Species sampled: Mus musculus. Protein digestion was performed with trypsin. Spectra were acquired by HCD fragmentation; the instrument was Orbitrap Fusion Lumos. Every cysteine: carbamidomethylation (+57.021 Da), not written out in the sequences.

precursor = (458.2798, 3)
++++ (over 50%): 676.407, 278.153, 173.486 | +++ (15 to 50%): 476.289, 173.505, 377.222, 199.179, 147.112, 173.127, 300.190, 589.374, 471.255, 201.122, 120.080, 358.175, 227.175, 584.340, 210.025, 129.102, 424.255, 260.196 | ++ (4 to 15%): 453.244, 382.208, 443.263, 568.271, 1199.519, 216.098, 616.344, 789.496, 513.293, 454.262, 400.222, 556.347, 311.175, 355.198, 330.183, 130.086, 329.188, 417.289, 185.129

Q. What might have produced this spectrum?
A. ILAASGALSLVVMK
Match confidence: near certain, 99%

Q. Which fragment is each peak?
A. {"y6": 676.407, "y2": 278.153, "y4": 476.289, "y3": 377.222, "a2": 199.179, "y1": 147.112, "internal LS-CO": 173.127, "internal SLV": 300.190, "y5": 589.374, "internal LS": 201.122, "b2": 227.175, "b7": 584.340, "y1-H2O": 129.102, "internal ASG": 216.098, "y7": 789.496, "a7": 556.347, "internal VVM": 330.183, "y1-NH3": 130.086, "internal LA": 185.129}